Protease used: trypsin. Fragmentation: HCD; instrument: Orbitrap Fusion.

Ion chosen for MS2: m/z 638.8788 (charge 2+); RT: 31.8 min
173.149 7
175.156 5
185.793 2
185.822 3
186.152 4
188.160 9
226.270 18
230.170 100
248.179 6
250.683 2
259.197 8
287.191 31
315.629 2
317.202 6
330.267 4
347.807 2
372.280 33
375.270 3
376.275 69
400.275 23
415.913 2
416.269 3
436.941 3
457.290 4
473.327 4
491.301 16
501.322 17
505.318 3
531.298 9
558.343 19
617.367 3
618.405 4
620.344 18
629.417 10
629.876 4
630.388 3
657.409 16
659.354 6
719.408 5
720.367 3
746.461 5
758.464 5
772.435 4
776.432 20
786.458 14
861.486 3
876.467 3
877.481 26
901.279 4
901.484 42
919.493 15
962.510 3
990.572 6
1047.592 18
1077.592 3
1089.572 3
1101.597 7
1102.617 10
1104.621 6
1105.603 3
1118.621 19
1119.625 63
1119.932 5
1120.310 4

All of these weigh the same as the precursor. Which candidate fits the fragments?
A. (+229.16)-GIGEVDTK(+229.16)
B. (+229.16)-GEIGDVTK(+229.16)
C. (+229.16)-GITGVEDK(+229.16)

(+229.16)-GITGVEDK(+229.16) (C). Matched b and y ions: 7 for A, 4 for B and 14 for C.

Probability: 99%
Interpreted peaks:
230.170,whole tag
259.197,a1
287.191,b1
372.280,a2
376.275,y1
400.275,b2
473.327,a3
491.301,y2
501.322,b3
558.343,b4
620.344,y3
629.417,a5
629.876,parent-H2O++
657.409,b5
719.408,y4
758.464,a6
776.432,y5
786.458,b6
877.481,y6
901.484,b7
990.572,y7